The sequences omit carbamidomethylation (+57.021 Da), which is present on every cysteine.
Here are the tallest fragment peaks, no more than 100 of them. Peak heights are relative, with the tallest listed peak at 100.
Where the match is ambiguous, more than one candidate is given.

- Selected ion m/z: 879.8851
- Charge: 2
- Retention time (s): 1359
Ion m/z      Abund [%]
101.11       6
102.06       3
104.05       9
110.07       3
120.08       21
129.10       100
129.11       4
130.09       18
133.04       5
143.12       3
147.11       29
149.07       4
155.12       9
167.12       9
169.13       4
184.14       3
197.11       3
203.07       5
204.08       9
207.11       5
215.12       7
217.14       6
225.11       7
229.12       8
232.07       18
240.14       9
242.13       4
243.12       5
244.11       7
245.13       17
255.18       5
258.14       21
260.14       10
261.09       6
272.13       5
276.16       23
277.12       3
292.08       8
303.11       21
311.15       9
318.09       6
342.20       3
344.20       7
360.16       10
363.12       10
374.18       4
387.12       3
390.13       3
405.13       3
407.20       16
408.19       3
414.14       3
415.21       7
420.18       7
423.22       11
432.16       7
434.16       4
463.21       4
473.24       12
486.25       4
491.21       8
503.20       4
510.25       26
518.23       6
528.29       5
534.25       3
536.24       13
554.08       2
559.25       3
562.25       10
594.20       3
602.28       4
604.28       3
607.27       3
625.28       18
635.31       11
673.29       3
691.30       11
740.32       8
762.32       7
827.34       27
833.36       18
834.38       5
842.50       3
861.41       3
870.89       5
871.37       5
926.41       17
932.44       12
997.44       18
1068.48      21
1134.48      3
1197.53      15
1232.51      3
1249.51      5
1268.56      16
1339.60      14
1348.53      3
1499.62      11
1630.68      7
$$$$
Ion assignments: 129.10 is y1-18, 147.11 is y1, 827.34 is y7, 510.25 is y4, 276.16 is y2, 303.11 is internal CAA, 120.08 is immonium F, 258.14 is y2-18, 1068.48 is y10, 833.36 is b8, 232.07 is internal CA, 130.09 is y1-17, 997.44 is y9, 625.28 is y5, 926.41 is y8, 1268.56 is y12, 1197.53 is y11, 1339.60 is y13, 932.44 is b9, 423.22 is y3, 691.30 is b6, 1499.62 is y14, 363.12 is internal MCA, 562.25 is b5, 260.14 is b2, 204.08 is internal CA-28, 104.05 is immonium M, 491.21 is b4, 740.32 is y6, 292.08 is internal MC, 1630.68 is y15, 762.32 is b7, 432.16 is internal CAAE, 420.18 is b3, 318.09 is internal SDD, 101.11 is a1, 870.89 is precursor-18^2, 1249.51 is b12, 133.04 is immonium C(cam), 203.07 is internal SD, 243.12 is b2-17, 871.37 is precursor-17^2, 242.13 is b2-18, 463.21 is a4, 1232.51 is b12-17, 607.27 is y5-18, 534.25 is a5, 277.12 is internal FE, 1134.48 is b11, 102.06 is immonium E, 405.13 is internal SDDS
Rank 1: KMCAAEAAVSDDSFEK, 0.99
Mass error: -2.5 ppm
Share of listed intensity explained: 70%
Cleavages seen: 15 of 15
Protein: Albumin 1 (alb1, P21848)
Neutral mass: 1757.756 Da
Order taken from the database: none

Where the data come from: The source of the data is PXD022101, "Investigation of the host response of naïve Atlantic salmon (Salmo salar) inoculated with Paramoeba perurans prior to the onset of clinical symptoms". The biological material was derived from Salmo salar. Experimental condition: material: blood serum. The proteins had been digested by trypsin. These are HCD spectra acquired on Q Exactive.